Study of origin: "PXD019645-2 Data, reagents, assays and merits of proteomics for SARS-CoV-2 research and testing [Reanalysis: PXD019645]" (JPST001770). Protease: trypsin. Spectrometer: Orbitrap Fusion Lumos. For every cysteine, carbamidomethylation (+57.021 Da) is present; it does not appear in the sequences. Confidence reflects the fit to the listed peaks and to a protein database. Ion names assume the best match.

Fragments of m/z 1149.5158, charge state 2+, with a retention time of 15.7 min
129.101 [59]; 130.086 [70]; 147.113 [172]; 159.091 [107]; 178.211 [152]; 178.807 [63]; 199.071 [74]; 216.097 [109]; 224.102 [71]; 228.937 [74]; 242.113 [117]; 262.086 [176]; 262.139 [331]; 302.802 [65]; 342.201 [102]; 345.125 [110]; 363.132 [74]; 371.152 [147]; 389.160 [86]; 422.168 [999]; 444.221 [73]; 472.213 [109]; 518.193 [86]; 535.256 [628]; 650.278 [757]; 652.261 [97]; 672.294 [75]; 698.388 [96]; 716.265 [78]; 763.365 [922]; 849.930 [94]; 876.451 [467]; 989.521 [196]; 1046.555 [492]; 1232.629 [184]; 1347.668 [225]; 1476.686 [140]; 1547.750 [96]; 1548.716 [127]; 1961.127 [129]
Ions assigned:
- 129.10: y_1-H2O
- 130.09: y_1-NH3
- 147.11: y_1
- 159.09: imm(W)
- 216.10: int(NT)
- 242.11: b_3-H2O
- 262.09: int(M[Oxidation]N)
- 262.14: y_2
- 342.20: int(ILD)
- 363.13: int(M[Oxidation]NT)
- 371.15: b_4-H2O
- 389.16: b_4
- 422.17: y_3
- 518.19: b_5-H2O
- 535.26: y_4
- 650.28: y_5
- 763.37: y_6
- 876.45: y_7
- 989.52: y_8
- 1046.56: y_9
- 1232.63: y_10
- 1347.67: y_11
- 1476.69: y_12
- 1547.75: y_13
What it could be: {"ATSEM[Oxidation]NTAEDWGLILDICDK": "confident, 99%"}
Modifications: oxidation on M5 | Molecular formula: C96H152N24O37S2 | Calculated mass: 2297.0192 Da | Share of listed intensity explained: 82% | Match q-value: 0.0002